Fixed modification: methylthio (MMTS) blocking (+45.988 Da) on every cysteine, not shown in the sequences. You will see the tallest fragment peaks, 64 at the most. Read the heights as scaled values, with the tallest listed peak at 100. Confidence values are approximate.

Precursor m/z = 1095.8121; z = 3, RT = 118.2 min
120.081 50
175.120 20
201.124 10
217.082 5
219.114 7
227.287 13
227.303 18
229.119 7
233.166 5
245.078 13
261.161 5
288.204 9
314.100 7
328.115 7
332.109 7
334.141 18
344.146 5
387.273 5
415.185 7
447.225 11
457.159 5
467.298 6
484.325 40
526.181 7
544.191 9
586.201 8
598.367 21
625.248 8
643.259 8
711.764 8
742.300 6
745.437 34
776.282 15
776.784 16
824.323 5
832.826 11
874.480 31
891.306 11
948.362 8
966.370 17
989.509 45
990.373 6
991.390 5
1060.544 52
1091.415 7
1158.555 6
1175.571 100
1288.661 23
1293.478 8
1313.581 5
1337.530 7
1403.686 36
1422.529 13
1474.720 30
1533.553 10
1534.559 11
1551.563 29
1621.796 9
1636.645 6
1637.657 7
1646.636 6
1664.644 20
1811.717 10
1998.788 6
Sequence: ESDETVCRPDDEELFADIDADEFNPVLR
Certainty: 0.99
Other candidates: none close
Formula: C138H209N35O54S2; Calculated mass: 3284.4126 Da; Share of listed intensity explained: 89%; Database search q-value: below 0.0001
Ions assigned:
120.081 50 immonium F
175.120 20 y1
201.124 10 int(TV)
217.082 5 b2
219.114 7 int(FA)
227.287 13 ?
227.303 18 ?
229.119 7 int(DI)
233.166 5 int(LF-CO)
245.078 13 int(DE)
261.161 5 int(LF)
288.204 9 y2
314.100 7 b3-H2O
328.115 7 int(PDD)
332.109 7 b3
334.141 18 int(FAD)
344.146 5 int(DID)
387.273 5 y3
415.185 7 int(ADID)
447.225 11 int(LFAD)
457.159 5 int(PDDE)
467.298 6 y4-NH3
484.325 40 y4
526.181 7 ?
544.191 9 b5-H2O
586.201 8 int(PDDEE)
598.367 21 y5
625.248 8 ?
643.259 8 b6-H2O
711.764 8 b12^2
742.300 6 ?
745.437 34 y6
776.282 15 b13^2
776.784 16 b13^2 iso1
824.323 5 ?
832.826 11 b14^2
874.480 31 y7
891.306 11 ?
948.362 8 b8-H2O
966.370 17 b8
989.509 45 y8
990.373 6 ?
991.390 5 ?
1060.544 52 y9
1091.415 7 ?
1158.555 6 y10-NH3
1175.571 100 y10
1288.661 23 y11
1293.478 8 b11
1313.581 5 ?
1337.530 7 ?
1403.686 36 y12
1422.529 13 b12
1474.720 30 y13
1533.553 10 b13-H2O
1534.559 11 b13-H2O iso1
1551.563 29 b13
1621.796 9 y14
1636.645 6 a14
1637.657 7 a14 iso1
1646.636 6 b14-H2O
1664.644 20 b14
1811.717 10 b15
1998.788 6 ?

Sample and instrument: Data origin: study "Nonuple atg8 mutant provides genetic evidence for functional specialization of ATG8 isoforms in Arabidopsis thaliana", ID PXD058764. This sample is of Arabidopsis thaliana origin. Experimental condition: strain: Col-0; material: seedlings, 7-day-old; extract: streptavidin pull-down of biotinylated proteins, on-bead trypsin digest. The sample was digested using trypsin. MS/MS on Orbitrap Exploris 480, fragmentation by HCD.